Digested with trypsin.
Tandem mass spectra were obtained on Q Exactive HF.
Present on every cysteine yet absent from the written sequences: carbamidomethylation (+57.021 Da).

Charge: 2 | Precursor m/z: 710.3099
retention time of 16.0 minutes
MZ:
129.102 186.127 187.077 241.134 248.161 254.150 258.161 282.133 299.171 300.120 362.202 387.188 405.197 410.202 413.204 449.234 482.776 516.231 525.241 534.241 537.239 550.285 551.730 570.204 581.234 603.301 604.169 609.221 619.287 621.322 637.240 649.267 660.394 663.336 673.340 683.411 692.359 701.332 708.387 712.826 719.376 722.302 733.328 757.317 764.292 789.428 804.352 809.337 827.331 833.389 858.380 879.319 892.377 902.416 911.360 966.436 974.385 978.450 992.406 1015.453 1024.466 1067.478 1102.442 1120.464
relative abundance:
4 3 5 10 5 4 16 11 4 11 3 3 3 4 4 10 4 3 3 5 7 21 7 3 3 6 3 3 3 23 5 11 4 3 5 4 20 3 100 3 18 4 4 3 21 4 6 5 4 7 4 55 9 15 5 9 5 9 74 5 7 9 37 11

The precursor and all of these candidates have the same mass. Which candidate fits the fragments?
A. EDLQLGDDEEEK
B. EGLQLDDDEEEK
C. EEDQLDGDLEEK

Candidate B: EGLQLDDDEEEK. In terms of matched b and y ions, the counts are 4 for A, 7 for B and 1 for C.

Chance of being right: 0.99
Annotation:
ion	m/z
y8+	992.406
y7+	879.319
y9-H2O+	1102.442
y6+	764.292
y9+	1120.464
y5+	649.267
y9-H2O++	551.730
y4+	534.241
y8-H2O+	974.385
b4-H2O+	410.202
internal GLQ	299.171
y1-H2O+	129.102
y3-H2O+	387.188
y4-H2O+	516.231
y3+	405.197